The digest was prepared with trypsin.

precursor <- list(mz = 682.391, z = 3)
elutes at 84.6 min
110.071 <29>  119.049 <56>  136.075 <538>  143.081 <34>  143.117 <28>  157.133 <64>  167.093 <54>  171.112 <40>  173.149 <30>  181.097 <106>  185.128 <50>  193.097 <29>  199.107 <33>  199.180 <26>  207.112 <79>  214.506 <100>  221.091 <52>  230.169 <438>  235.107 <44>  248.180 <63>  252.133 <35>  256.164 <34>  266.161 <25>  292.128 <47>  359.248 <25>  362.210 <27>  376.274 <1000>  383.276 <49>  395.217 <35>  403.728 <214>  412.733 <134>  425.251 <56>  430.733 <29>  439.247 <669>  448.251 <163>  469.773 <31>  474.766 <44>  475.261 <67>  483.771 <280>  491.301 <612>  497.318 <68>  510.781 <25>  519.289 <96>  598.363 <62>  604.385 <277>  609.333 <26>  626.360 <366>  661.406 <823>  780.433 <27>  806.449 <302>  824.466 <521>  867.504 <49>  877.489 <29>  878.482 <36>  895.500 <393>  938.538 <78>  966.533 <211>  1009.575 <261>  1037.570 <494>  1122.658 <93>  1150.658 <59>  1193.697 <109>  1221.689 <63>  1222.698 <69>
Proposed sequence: RIINEPTAAALAYGLDK[TMT6plex] - 75%; alternatively RIINEPTAAAIAYGLDK[TMT6plex] - 25%
Annotated peaks for the first candidate: y1 = 376.27 | y4 = 661.41 | b8-H2O^2+ = 439.25 | y2 = 491.30 | immonium Y = 136.08 | b7 = 824.47 | b10 = 1037.57 | tag ion = 230.17 | b8 = 895.50 | b5 = 626.36 | b7-H2O = 806.45 | b9^2+ = 483.77 | y3 = 604.39 | a10 = 1009.58 | b7-H2O^2+ = 403.73 | b9 = 966.53 | b8^2+ = 448.25 | b7^2+ = 412.73 | a12 = 1193.70 | int(PT-H2O) = 181.10 | b10^2+ = 519.29 | a11 = 1122.66 | int(AY-CO) = 207.11 | a9 = 938.54 | b12 isotope = 1222.70 | b4 = 497.32 | b9-NH3^2+ = 475.26 | int(AL-CO) = 157.13 | b12 = 1221.69 | a5 = 598.36 | b11 = 1150.66 | int(YG) = 221.09 | int(AL) = 185.13 | a8 = 867.50 | b3 = 383.28 | int(AYG) = 292.13 | b9-H2O^2+ = 474.77 | int(AY) = 235.11 | int(GL) = 171.11 | int(AA) = 143.08 | int(AAL) = 256.16 | int(PT) = 199.11 | b8-H2O = 877.49 | int(YG-CO) = 193.10 | int(GL-CO) = 143.12 | b6^2+ = 362.21 | b5-NH3 = 609.33 | y1-NH3 = 359.25 | b10-NH3^2+ = 510.78